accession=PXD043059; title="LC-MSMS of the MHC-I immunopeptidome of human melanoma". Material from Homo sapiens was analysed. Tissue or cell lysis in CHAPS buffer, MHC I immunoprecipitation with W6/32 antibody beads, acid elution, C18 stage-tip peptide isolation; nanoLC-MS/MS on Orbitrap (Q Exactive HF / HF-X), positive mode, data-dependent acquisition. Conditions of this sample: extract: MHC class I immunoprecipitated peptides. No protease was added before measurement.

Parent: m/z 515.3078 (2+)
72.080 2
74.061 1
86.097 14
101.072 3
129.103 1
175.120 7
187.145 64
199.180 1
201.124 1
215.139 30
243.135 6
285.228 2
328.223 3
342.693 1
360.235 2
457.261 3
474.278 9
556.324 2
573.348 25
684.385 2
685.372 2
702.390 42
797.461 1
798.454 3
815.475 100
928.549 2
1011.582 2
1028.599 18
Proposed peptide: TIIEVNGKR
Posterior probability: 0.99
Chemical formula: C44H80N14O14
Calculated mass: 1028.5978 Da
Error: +3.1 ppm
Source protein: Septin-7 (SEPTIN7, Q16181)
Taxon: Homo sapiens
Precursor neutral mass: 1028.601 Da
Annotation:
72.080 → imm(V)
74.061 → a1
86.097 → imm(L/I)
175.120 → y1
187.145 → a2
215.139 → b2
243.135 → internal IE
328.223 → b3
342.693 → y6-H2O^2
360.235 → y3
457.261 → b4
474.278 → y4
573.348 → y5
684.385 → y6-H2O
702.390 → y6
797.461 → y7-H2O
798.454 → y7-NH3
815.475 → y7
928.549 → y8